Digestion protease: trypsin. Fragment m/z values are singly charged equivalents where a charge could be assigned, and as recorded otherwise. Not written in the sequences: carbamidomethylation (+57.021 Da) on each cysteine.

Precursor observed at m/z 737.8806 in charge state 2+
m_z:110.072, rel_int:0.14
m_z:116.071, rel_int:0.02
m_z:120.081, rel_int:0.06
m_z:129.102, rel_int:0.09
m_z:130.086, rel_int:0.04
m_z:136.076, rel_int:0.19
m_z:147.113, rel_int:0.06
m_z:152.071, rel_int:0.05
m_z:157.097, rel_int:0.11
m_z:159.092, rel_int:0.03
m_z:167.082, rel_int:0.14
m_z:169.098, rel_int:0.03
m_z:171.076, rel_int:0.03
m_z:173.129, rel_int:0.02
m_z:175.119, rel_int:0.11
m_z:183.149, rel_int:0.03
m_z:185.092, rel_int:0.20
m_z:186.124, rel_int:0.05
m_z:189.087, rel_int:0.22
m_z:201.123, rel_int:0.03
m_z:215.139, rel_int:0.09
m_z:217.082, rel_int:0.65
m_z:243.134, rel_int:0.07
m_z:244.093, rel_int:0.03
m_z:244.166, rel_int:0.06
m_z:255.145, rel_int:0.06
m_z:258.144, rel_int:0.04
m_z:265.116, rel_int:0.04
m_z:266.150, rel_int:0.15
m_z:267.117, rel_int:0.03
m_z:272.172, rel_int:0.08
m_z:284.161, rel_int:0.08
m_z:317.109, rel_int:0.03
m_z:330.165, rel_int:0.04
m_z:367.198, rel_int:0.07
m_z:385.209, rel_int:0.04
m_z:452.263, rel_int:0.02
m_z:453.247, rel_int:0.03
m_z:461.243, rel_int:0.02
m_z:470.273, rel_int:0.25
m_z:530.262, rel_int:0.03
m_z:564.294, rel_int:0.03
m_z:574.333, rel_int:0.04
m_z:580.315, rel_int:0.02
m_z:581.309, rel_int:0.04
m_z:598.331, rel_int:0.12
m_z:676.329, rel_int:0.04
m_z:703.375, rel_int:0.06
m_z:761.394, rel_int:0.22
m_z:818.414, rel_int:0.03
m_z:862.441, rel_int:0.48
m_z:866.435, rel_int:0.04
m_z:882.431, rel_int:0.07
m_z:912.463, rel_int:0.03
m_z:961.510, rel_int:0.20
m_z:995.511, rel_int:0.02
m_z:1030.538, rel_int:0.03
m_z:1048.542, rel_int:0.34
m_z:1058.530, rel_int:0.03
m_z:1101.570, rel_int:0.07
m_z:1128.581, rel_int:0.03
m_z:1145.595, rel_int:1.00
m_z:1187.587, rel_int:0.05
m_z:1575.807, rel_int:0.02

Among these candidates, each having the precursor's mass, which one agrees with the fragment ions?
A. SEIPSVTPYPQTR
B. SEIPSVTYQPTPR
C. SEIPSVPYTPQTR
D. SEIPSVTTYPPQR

Chosen: B (SEIPSVTYQPTPR).

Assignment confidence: very strong, 99%
Annotation: {"1145.595": "y10", "217.082": "b2", "862.441": "y7", "1048.542": "y9", "470.273": "y4", "189.087": "a2", "761.394": "y6", "961.510": "y8", "185.092": "PS internal", "136.076": "Y immonium", "266.150": "PSV-H2O internal", "167.082": "PS-H2O internal", "598.331": "y5", "175.119": "y1", "157.097": "PS-CO internal", "215.139": "EI-CO internal", "272.172": "y2", "284.161": "PSV internal", "243.134": "EI internal", "255.145": "y2-NH3", "330.165": "b3", "676.329": "PSVTYQ internal", "385.209": "PSVT internal", "581.309": "y5-NH3", "201.123": "VT internal", "453.247": "y4-NH3", "564.294": "y10-H2O++", "1030.538": "y9-H2O", "580.315": "y5-H2O", "452.263": "y4-H2O", "173.129": "VT-CO internal"}